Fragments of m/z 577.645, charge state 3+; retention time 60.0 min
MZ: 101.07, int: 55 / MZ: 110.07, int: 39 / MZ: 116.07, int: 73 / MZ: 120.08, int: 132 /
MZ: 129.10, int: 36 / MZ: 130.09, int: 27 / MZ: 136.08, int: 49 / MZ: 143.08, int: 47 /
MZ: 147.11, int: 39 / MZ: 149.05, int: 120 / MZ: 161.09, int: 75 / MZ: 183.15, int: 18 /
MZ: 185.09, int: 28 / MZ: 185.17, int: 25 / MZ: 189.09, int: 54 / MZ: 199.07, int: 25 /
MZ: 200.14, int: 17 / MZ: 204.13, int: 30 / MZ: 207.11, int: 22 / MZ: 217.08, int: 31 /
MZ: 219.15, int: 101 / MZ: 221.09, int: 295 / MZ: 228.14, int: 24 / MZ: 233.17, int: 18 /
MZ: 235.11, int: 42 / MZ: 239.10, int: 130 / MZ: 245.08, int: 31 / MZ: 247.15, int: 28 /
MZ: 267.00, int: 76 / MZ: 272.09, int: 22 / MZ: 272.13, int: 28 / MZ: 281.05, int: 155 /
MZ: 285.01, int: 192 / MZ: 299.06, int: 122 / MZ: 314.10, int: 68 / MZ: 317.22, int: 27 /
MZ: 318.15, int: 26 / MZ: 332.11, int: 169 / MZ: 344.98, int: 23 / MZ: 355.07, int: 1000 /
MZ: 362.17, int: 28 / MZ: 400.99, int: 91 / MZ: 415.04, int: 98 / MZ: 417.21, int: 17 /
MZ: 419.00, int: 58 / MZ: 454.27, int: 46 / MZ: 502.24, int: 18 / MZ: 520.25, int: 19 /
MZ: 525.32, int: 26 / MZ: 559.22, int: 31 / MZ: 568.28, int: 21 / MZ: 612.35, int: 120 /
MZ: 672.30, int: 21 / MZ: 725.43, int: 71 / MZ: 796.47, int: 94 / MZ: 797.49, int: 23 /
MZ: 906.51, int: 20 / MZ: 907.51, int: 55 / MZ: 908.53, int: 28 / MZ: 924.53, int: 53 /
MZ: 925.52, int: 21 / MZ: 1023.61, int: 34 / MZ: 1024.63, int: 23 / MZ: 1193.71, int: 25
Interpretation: STTTM(+15.99)GLVQALSAHLGK
Certainty: 0.99
Modifications: oxidation on M5 | Explained intensity: 21% | Bonds covered: 12 of 16 | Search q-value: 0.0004 | Source protein: C-1-tetrahydrofolate synthase, mitochondrial (MIS1, P09440) | Position in protein: 415-431
Fragment annotation: y6 612.35 | y8 796.47 | a2 161.09 | y7 725.43 | y9-NH3 907.51 | imm. Q 101.07 | b2 189.09 | y9 924.53 | y4 454.27 | imm. H 110.07 | y1 147.11 | y1-H2O 129.10 | y10 1023.61 | y2 204.13 | b3-H2O 272.13 | y3 317.22 | y1-NH3 130.09 | y5 525.32 | y12 1193.71 | y9-H2O 906.51

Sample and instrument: Organism: Saccharomyces cerevisiae. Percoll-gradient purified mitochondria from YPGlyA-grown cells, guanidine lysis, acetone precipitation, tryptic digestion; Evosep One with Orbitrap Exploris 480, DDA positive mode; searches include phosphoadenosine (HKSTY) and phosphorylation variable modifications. The sample: material: mitochondria; genotype: wild type; method: Orbitrap Exploris 480, DDA positive mode. Digestion enzyme: trypsin. The method of fragmentation was HCD.